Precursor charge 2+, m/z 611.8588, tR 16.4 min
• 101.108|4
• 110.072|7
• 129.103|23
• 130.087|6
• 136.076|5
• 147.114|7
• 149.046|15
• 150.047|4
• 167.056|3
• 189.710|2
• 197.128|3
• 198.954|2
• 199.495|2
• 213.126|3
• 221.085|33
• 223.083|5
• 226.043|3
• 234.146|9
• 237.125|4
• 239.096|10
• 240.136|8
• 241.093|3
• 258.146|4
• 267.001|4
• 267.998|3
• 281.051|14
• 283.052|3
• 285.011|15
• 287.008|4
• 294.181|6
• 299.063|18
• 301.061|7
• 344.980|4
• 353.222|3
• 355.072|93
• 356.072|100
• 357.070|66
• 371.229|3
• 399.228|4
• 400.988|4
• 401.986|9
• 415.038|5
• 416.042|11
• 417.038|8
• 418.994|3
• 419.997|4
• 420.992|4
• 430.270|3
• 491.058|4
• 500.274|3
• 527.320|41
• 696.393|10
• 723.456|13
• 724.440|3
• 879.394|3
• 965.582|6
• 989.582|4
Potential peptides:
- KELEPVPPVSK - very strong, 99%
Modified residues: none
Molecular formula: C56H95N13O17
Cleavages seen: 7 of 10
Observed mass: 1221.703 Da
Stretches of unproven order: K1-E2, P5-V6, P8-V9
Fragment matches: 101.108 a1; 129.103 y1-H2O; 130.087 y1-NH3; 147.114 y1; 234.146 y2; 240.136 b2-H2O; 258.146 b2; 353.222 b3-H2O; 371.229 b3; 430.270 y4; 500.274 b4; 527.320 y5; 696.393 b6; 965.582 y9; 989.582 b9

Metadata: Sample from Saccharomyces cerevisiae. Sample conditions: material: mitochondria; genotype: wild type; method: Orbitrap Exploris 480, DDA positive mode. The digest was prepared with trypsin. Fragmentation: HCD.